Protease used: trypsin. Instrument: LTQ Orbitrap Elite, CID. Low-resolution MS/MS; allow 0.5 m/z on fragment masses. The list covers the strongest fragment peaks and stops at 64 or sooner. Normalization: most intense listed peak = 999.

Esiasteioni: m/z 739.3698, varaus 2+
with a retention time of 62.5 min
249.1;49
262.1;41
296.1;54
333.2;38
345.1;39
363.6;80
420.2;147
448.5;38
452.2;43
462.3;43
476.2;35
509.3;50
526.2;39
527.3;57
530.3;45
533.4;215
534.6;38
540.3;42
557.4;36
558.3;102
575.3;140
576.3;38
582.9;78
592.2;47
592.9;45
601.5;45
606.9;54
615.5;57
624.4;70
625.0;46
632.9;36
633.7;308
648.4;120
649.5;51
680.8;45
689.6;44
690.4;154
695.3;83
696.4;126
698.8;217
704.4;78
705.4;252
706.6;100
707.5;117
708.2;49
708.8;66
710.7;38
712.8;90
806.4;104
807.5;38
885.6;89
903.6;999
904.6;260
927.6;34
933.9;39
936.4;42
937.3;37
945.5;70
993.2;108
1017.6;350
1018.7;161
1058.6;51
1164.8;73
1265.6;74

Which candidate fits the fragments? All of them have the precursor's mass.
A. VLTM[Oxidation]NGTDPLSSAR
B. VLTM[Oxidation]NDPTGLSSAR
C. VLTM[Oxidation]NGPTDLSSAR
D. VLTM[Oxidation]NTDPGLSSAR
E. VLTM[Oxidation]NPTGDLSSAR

E, VLTM[Oxidation]NPTGDLSSAR. The matched b and y ions number 15 for A, 16 for B, 16 for C, 15 for D and 18 for E.

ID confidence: confident, 99%
Labelled peaks: 333.2 (y3+), 420.2 (y4+), 533.4 (y5+), 648.4 (y6+), 705.4 (y7+), 806.4 (y8+), 903.6 (y9+), 1017.6 (y10+), 509.3 (y10++), 582.9 (y11++), 1265.6 (y12+), 633.7 (y12++), 575.3 (b5+), 945.5 (b9+), 1058.6 (b10+), 885.6 (y9-H2O+), 557.4 (b5-H2O+), 558.3 (b5-NH3+), 927.6 (b9-H2O+), 534.6 (y5+ isotope), 576.3 (b5+ isotope), 649.5 (y6+ isotope), 706.6 (y7+ isotope), 807.5 (y8+ isotope), 904.6 (y9+ isotope), 1018.7 (y10+ isotope)